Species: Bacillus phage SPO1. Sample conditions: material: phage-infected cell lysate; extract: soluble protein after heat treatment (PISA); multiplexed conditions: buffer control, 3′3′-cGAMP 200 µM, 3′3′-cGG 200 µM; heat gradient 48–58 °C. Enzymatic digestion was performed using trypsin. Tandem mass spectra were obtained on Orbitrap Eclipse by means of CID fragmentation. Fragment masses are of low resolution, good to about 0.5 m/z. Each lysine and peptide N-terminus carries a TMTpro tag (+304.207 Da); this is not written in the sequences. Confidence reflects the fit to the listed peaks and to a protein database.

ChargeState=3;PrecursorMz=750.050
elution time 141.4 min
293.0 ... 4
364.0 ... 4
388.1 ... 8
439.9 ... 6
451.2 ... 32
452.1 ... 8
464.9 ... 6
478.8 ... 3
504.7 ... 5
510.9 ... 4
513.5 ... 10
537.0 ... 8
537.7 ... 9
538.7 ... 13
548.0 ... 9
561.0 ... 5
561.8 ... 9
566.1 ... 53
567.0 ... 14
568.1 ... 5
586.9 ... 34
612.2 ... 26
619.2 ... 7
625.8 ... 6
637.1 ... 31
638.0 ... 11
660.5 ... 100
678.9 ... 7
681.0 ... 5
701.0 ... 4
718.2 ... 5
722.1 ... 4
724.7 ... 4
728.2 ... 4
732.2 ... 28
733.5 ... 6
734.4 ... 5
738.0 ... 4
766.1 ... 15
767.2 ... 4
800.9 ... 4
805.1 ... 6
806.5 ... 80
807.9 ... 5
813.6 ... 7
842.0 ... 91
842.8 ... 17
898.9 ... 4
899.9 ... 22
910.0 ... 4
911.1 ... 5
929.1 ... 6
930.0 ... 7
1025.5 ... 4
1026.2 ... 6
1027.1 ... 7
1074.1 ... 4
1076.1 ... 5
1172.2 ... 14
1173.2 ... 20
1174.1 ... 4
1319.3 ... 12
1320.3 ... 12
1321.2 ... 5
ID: FSNEQYVFYEADK (99%)
Modified residues: only the fixed ones; Chemical formula: C92[13C]14H152N18[15N]4O31; Calculated monoisotopic mass: 2247.1345 Da; Explained intensity: 65%; Backbone bonds with an ion: 8 of 12; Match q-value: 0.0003; Observed mass: 2247.128 Da
Matched peaks: 451.2 -> y1, 566.1 -> y2, 637.1 -> y3, 766.1 -> y4, 929.1 -> y5, 538.7 -> y6^2, 898.9 -> y12^2, 537.7 -> b6^2, 1172.2 -> b7, 586.9 -> b7^2, 1319.3 -> b8, 660.5 -> b8^2, 806.5 -> b10^2, 842.0 -> b11^2, 899.9 -> b12^2, 548.0 -> y2-18, 619.2 -> y3-18, 911.1 -> y5-18, 567.0 -> y2 iso1, 638.0 -> y3 iso1, 767.2 -> y4 iso1